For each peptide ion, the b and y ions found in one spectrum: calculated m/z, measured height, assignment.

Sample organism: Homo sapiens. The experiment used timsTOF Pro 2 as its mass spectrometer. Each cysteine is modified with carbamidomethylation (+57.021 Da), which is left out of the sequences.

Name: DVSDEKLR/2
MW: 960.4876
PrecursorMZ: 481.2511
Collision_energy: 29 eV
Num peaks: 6
288.203 75 y2
416.298 85 y3
545.341 65 y4
660.367 82 y5
747.400 100 y6
787.383 36 b7

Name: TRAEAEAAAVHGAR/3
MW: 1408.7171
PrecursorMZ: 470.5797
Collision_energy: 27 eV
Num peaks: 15
270.156 57 y5++
303.178 37 y3
400.698 92 b8++
440.236 100 y4
441.233 40 y9++
529.273 39 b5
539.305 82 y5
610.342 16 y6
658.315 68 b6
681.379 33 y7
729.353 53 b7
800.390 82 b8
871.427 85 b9
952.496 39 y10
970.495 31 b10

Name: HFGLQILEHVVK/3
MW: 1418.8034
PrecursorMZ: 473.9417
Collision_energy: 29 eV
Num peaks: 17
246.181 41 y2
285.135 69 b2
292.153 100 b5++
342.156 39 b3
345.250 29 y3
455.240 34 b4
482.309 53 y4
538.288 34 b9++
539.835 49 y9++
583.299 58 b5
611.351 58 y5
696.383 39 b6
724.435 35 y6
809.467 26 b7
837.519 36 y7
938.509 48 b8
965.578 21 y8